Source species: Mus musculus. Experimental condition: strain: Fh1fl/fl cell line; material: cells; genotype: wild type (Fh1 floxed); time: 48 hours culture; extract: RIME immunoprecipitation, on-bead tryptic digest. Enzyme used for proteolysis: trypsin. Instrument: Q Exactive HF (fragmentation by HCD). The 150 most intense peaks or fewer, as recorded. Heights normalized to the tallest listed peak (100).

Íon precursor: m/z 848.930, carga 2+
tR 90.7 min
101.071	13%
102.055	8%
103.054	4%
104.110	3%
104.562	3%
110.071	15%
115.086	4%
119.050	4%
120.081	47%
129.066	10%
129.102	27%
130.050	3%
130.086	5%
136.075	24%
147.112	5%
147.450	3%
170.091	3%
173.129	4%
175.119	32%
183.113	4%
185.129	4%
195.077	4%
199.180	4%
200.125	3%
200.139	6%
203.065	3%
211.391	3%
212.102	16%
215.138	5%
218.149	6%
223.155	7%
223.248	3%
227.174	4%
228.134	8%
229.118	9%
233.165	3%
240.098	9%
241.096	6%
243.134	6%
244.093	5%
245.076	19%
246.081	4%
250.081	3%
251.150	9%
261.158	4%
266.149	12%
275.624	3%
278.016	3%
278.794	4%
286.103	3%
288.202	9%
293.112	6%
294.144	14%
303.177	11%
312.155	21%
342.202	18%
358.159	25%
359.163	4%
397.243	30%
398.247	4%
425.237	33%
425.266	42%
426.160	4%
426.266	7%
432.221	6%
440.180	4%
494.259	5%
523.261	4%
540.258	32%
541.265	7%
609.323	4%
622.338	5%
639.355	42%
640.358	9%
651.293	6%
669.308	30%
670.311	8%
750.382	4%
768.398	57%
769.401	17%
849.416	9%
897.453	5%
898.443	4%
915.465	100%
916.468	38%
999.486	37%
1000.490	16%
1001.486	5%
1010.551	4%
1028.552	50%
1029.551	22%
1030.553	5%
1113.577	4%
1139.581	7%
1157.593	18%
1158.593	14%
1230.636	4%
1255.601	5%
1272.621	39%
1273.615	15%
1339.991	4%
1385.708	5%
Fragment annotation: y7 at 915.47 | y6 at 768.40 | y8 at 1028.55 | immonium F at 120.08 | y5 at 639.36 | y3 at 425.27 | y7 isotope at 916.47 | b4 at 425.24 | b5 at 540.26 | y1 at 175.12 | b6 at 669.31 | a4 at 397.24 | int(LDE) at 358.16 | y8 isotope at 1029.55 | b3 at 312.16 | int(DE) at 245.08 | int(LLD) at 342.20 | y6 isotope at 769.40 | immonium H at 110.07 | b3-H2O at 294.14 | immonium Q at 101.07 | int(LD) at 229.12 | int(HI) at 251.15 | y2 at 288.20 | y5 isotope at 640.36 | b6 isotope at 670.31 | immonium E at 102.06 | int(HI-CO) at 223.16 | y3 isotope at 426.27 | b5 isotope at 541.27 | b6-H2O at 651.29 | int(EL) at 243.13 | int(EL-CO) at 215.14 | y10-NH3 at 1255.60 | y11 at 1385.71 | y7-H2O at 897.45 | y5-NH3 at 622.34 | y8 2nd isotope at 1030.55 | a4 isotope at 398.25 | int(LL-CO) at 199.18 | int(LL) at 227.17 | y8-H2O at 1010.55 | y6-H2O at 750.38 | int(DE) isotope at 246.08 | y7-NH3 at 898.44 | int(LDE) isotope at 359.16 | int(LF) at 261.16 | y4-NH3 at 523.26 | int(LF-CO) at 233.17
Call: [-17.0265]-QSLLDELFEVDHIR (prob. 99%)
Calculated monoisotopic mass: 1695.8468 Da
Share of listed intensity explained: 67%
Backbone bonds with an ion: 10 of 13
Organism: Mus musculus
Order not shown by the fragments: Q1-L3, V10-D11